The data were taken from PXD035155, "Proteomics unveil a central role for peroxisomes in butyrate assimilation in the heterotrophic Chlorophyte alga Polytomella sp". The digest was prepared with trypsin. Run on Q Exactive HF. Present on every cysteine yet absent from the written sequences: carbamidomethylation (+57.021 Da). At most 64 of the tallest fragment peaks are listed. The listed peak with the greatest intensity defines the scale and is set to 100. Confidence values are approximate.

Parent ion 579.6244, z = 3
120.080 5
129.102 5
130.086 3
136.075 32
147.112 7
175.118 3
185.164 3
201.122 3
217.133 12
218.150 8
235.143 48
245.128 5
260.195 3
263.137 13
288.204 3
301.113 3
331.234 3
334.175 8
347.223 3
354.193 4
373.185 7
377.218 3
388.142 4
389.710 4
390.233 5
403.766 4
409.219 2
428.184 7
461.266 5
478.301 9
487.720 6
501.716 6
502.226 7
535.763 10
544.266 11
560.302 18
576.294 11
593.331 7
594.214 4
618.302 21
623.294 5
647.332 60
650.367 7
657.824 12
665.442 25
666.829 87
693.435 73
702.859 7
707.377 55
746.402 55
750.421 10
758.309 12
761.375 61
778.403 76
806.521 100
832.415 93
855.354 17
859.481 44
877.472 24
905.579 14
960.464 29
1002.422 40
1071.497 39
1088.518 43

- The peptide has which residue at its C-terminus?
  Residue: lysine (K).

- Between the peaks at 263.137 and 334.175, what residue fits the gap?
  Spacing 71.038 -> alanine (A), residue mass 71.037.

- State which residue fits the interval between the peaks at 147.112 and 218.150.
  Here the gap is 71.038, a match for alanine (A) with its residue mass of 71.037.

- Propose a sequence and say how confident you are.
  YVAAPFQEHTDFLAK (99%)

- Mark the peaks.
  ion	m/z
y1	147.112
y2	218.150
y3	331.234
y4	478.301
y5	593.331
y8	960.464
y9	1088.518
y10(2+)	618.302
y11(2+)	666.829
b2	263.137
b3	334.175
y1-H2O	129.102
y1-NH3	130.086
y2-NH3	201.122
y5-NH3	576.294
y9-NH3	1071.497
y9-H2O(2+)	535.763
y11-H2O(2+)	657.824
y14-H2O(2+)	778.403
b2-H2O	245.128
a2	235.143
PFQ internal	373.185
PFQE internal	502.226
immonium F	120.080
immonium Y	136.075

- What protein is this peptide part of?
  Small ribosomal subunit protein uS5 (PPAR00522_LOCUS13820, A0A7S0V6W1, Polytomella parva), residues 240 to 254.

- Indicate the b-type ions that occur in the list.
  b2 and b3.